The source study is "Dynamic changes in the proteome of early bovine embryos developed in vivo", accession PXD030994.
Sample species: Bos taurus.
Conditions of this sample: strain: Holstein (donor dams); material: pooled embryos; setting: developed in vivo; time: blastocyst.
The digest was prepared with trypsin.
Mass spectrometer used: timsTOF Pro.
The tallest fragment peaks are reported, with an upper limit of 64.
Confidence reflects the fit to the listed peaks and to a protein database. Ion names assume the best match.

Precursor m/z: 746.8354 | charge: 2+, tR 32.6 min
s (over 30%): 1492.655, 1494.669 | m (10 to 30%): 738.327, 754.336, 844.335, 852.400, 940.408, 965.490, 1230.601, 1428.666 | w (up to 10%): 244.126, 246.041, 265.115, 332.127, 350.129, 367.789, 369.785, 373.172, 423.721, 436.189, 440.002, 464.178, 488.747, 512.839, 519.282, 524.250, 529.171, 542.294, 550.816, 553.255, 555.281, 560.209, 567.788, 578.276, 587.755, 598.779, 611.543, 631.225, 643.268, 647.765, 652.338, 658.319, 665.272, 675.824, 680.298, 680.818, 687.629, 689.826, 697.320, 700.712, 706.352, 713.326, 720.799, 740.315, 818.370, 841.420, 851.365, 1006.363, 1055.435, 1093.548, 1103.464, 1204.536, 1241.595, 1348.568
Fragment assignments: y4 at 553.255; y7 at 852.400; y8 at 965.490; y9 at 1093.548; y10 at 1230.601; b6 at 754.336; b8 at 940.408; b9 at 1103.464; y2-NH3 at 244.126; y3-NH3 at 373.172; y11-NH3²⁺ at 680.818; b7-H2O at 851.365; b11-NH3²⁺ at 665.272; parent-NH3²⁺ at 738.327; parent at 1492.655; internal DAY at 350.129
Top candidate: DM(ox)HQILDAYENK - confident
PTMs: oxidation on M2; Chemical formula: C63H97N17O23S; Mass error: -6.8 ppm; Matched intensity: 43%; Bonds covered: 7 of 11; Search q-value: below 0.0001; Protein's organism: Bos taurus; Measured neutral mass: 1491.656 Da; Order not shown by the fragments: D1-M2, D7-A8, E10-K12